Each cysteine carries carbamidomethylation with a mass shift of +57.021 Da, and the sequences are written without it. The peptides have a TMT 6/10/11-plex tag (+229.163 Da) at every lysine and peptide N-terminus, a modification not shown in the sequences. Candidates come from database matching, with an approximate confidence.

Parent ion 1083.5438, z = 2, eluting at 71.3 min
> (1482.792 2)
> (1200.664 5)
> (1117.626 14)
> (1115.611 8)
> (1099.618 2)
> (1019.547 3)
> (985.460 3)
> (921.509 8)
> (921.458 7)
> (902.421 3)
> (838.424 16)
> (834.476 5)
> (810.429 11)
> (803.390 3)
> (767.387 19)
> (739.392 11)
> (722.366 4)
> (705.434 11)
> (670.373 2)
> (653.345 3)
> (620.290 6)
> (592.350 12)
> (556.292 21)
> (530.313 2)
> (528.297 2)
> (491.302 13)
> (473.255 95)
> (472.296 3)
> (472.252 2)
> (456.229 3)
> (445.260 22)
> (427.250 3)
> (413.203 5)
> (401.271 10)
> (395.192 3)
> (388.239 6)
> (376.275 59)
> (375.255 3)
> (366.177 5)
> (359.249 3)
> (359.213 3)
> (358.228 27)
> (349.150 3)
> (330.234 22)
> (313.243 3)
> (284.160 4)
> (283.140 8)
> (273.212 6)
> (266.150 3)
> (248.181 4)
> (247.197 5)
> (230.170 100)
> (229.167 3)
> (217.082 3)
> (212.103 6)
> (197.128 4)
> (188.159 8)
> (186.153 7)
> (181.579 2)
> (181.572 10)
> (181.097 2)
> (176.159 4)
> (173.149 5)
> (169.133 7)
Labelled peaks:
376.275: y1
491.302: y2
592.350: y3
705.434: y4
834.476: y5
921.509: y6
1117.626: y8
358.228: b1
473.255: b2
620.290: b3
902.421: b6
359.249: y1-17
1099.618: y8-18
1200.664: y9-64
1482.792: y12-64
456.229: b2-17
556.292: b3-64
653.345: b4-64
767.387: b5-64
838.424: b6-64
985.460: b7-64
330.234: a1
445.260: a2
169.133: internal PV-28
197.128: internal PV
212.103: internal PN
217.082: internal SE
266.150: internal PVS-18
283.140: internal PNA
284.160: internal PVS
413.203: internal PVSE
230.170: intact tag
Suggested sequence: QDM[Oxidation]PNAM[Oxidation]PVSELTDK (confidence 0.99)
Modified residues: oxidation on M3 and oxidation on M7
Calculated monoisotopic mass: 2165.0750 Da
Explained intensity: 77%
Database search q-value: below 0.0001
From protein: ADP-ribosylation factor 5 (Arf5, P84084)
Taxon: Mus musculus
Neutral mass: 2165.073 Da

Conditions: Derived from Mus musculus. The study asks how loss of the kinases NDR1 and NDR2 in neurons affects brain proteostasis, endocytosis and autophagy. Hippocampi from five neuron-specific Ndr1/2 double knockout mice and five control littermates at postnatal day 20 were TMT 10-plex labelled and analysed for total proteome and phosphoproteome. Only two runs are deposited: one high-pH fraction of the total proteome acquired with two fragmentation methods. Conditions of this sample: strain: C57BL/6J background; material: hippocampus; time: postnatal day 20; extract: total proteome (phospho-enrichment flow-through), high-pH reversed-phase fraction; tmt mix: 5 control and 5 Ndr1/2 double knockout hippocampi; fraction: high-pH fraction 4. The proteins were cleaved with trypsin. Instrument: Orbitrap Eclipse; fragmentation: HCD.